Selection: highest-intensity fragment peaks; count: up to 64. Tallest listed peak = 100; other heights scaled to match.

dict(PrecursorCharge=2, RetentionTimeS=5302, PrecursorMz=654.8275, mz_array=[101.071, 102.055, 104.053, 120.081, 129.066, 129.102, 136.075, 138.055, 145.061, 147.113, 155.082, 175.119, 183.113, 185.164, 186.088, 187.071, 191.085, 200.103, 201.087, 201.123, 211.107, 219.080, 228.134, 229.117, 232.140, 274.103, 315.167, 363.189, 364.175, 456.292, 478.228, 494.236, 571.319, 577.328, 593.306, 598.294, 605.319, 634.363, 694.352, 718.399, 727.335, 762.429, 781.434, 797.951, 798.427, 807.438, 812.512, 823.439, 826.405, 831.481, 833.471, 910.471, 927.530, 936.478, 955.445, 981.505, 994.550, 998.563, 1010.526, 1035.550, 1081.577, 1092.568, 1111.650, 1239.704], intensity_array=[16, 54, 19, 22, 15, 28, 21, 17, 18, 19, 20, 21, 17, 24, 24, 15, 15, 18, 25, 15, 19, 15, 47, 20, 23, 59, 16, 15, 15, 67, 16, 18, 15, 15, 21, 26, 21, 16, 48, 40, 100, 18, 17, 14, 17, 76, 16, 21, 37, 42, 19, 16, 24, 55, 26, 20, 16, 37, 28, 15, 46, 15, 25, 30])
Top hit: SGEVELTVFDGR [secure]
Theoretical neutral mass: 1307.6357 Da | Intensity explained: 25% | Bond coverage: 9 of 11 | Residues whose order the peaks leave open: S1-G2, F9-D10
Fragment matches: 102.06 Imm-E; 120.08 Imm-F; 145.06 b(2); 175.12 y(1); 232.14 y(2); 274.10 b(3); 494.24 y(4); 593.31 y(5); 694.35 y(6); 807.44 y(7); 936.48 y(8); 1035.55 y(9)
Apparently also in the isolation window: LNSYLIEISEK/2 at m/z 654.86, with 147.11 y(1); 228.13 b(2); 315.17 b(3); 363.19 y(3); 478.23 b(4); 718.40 y(6); 831.48 y(7); 994.55 y(8); 1081.58 y(9)

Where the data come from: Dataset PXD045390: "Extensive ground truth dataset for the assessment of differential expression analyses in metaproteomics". Cleaved with trypsin. Tandem mass spectra were obtained on Orbitrap Exploris 480 by means of HCD fragmentation.